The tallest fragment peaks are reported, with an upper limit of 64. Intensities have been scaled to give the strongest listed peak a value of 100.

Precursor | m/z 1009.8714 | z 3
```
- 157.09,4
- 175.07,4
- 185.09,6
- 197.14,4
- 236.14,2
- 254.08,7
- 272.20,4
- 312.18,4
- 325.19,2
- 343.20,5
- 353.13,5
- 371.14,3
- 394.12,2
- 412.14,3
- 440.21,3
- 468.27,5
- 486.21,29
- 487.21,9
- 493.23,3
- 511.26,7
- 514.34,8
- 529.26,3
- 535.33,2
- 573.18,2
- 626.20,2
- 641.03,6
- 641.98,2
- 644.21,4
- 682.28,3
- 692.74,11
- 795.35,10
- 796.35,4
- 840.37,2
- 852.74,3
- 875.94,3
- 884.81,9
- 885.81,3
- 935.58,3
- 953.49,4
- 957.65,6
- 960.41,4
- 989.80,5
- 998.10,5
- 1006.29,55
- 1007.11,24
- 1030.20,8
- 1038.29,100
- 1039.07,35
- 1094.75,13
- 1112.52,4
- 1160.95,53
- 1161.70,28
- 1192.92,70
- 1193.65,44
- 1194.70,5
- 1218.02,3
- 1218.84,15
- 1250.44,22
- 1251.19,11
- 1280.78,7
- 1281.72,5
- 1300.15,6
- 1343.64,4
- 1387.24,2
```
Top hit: ASPSSVDPVIPPIPM(+15.99)NEPPPGFRDILLR, probability 90%
Mods: oxidation on M15; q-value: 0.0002; From protein: Pyruvate carboxylase (pc.L, A0A974D4L2); Position in protein: 520-547
Marked peaks: 1038.29 y(18)²⁺, 1192.92 y(21)²⁺, 1250.44 y(22)²⁺, 1094.75 y(19)²⁺, 692.74 y(18)³⁺, 795.35 y(21)³⁺, 884.81 y(15)²⁺, 514.34 y(4), 1280.78 y(11), 511.26 b(6)-H2O, 641.03 y(11)²⁺, 1281.72 y(11) isotope, 343.20 b(4), 644.21 b(7), 175.07 y(1), 953.49 b(10), 157.09 y(1)-H2O, 412.14 b(5)-H2O, 529.26 b(6), 935.58 b(10)-H2O, 325.19 b(4)-H2O, 626.20 b(7)-H2O, 840.37 b(9)

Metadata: The sample originates from Xenopus laevis. Sample details: material: egg extract; extract: biotinylated H3.3 N-terminal tail peptide pull-down, streptavidin beads. Peptides were produced with trypsin as the protease. Fragmentation by HCD; spectra measured on Orbitrap Fusion. Fragment masses are of low resolution, good to about 0.5 m/z.